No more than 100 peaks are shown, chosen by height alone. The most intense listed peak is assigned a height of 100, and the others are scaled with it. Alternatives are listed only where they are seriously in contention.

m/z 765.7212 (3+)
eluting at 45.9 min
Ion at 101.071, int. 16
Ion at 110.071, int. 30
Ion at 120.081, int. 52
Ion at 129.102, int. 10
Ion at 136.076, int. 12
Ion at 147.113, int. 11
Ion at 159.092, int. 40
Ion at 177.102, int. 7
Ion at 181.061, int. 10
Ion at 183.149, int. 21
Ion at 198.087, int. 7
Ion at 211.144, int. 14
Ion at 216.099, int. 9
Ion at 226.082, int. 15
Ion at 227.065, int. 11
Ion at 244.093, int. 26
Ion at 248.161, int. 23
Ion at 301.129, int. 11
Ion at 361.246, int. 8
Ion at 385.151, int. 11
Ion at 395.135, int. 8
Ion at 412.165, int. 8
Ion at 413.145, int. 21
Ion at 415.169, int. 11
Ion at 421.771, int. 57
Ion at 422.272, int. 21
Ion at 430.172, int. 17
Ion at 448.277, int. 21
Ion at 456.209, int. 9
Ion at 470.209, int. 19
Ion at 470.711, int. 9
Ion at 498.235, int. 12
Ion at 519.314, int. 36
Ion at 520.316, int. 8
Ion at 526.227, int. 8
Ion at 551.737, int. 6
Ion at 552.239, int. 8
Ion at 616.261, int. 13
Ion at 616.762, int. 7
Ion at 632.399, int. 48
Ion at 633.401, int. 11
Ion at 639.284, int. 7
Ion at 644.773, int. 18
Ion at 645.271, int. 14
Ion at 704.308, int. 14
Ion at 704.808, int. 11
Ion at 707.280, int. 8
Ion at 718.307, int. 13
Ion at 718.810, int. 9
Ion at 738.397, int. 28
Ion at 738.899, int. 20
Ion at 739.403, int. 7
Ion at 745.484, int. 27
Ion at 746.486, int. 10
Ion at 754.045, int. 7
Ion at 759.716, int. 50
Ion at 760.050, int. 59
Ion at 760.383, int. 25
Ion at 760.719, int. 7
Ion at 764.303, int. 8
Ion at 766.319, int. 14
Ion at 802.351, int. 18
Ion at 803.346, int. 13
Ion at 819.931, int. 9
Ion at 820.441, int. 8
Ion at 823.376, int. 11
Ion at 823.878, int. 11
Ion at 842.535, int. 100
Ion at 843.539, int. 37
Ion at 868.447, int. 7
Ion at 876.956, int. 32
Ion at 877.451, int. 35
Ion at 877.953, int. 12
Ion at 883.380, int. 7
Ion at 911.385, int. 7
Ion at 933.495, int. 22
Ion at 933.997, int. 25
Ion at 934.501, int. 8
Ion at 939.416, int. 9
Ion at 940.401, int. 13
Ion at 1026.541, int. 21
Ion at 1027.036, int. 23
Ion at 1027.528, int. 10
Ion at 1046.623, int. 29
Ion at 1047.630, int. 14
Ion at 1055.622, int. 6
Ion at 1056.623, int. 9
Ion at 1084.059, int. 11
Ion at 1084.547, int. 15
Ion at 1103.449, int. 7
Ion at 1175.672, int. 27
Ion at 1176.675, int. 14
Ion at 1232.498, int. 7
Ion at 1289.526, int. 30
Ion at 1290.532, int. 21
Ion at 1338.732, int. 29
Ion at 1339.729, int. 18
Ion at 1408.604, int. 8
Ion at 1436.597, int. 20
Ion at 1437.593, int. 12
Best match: QDWINYHYEGFPLIASLTK
Confidence in the match: 99%
Other contenders: none found
PTMs: none
Calculated monoisotopic mass: 2294.1372 Da
From protein: Gliding motility-associated protein GldM (Celly_0757, F0RCB2)
Position in protein: 180-198
Organism: Cellulophaga lytica
Neutral mass: 2294.142 Da
Fragment assignments: y1+ at 147.113, y2+ at 248.161, y3+ at 361.246, y4+ at 448.277, y5+ at 519.314, y6+ at 632.399, y7+ at 745.484, y8+ at 842.535, y8++ at 421.771, y10+ at 1046.623, y11+ at 1175.672, y12+ at 1338.732, y13++ at 738.397, y14++ at 819.931, y15++ at 876.956, y16++ at 933.495, y17++ at 1026.541, b2+ at 244.093, b3+ at 430.172, y1-H2O+ at 129.102, y15-NH3++ at 868.447, b2-H2O+ at 226.082, b2-NH3+ at 227.065, b3-H2O+ at 412.165, b3-NH3+ at 413.145, b4-NH3+ at 526.227, b5-H2O+ at 639.284, b6-H2O+ at 802.351, b7-H2O+ at 939.416, b7-NH3+ at 940.401, b7-H2O++ at 470.209, b8-H2O++ at 551.737, b9-NH3+ at 1232.498, b9-H2O++ at 616.261, b10-NH3+ at 1289.526, b10-H2O++ at 644.773, b11-NH3+ at 1436.597, b11-H2O++ at 718.307, b13-H2O++ at 823.376, a1+ at 101.071, a2+ at 216.099, precursor-H2O+++ at 759.716, internal PL-CO at 183.149, internal PL at 211.144, internal YH at 301.129, imm. H at 110.071, imm. F at 120.081, imm. Y at 136.076, imm. W at 159.092, y8++ M+1 at 422.272, b7-H2O++ M+1 at 470.711, y5+ M+1 at 520.316, b8-H2O++ M+1 at 552.239, b9-H2O++ M+1 at 616.762, y6+ M+1 at 633.401, b10-H2O++ M+1 at 645.271, b11-H2O++ M+1 at 718.810, y13++ M+1 at 738.899, y13++ M+2 at 739.403, y7+ M+1 at 746.486, precursor-H2O+++ M+1 at 760.050, precursor-H2O+++ M+2 at 760.383, precursor-H2O+++ M+3 at 760.719, b13-H2O++ M+1 at 823.878, y8+ M+1 at 843.539, y15++ M+1 at 877.451, y15++ M+2 at 877.953, y16++ M+1 at 933.997, y16++ M+2 at 934.501, y17++ M+1 at 1027.036, y10+ M+1 at 1047.630, y11+ M+1 at 1176.675, b10-NH3+ M+1 at 1290.532, y12+ M+1 at 1339.729, b11-NH3+ M+1 at 1437.593

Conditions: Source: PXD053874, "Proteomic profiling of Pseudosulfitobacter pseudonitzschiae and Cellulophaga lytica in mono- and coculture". Organisms in this study: Cellulophaga lytica and Pseudosulfitobacter pseudonitzschiae. Experimental condition: material: cells from agar colonies; medium: RMAR agar (1.2% agar). The peptides result from digestion with trypsin. The mass spectrometer used was Orbitrap Exploris 480, with HCD as the fragmentation method.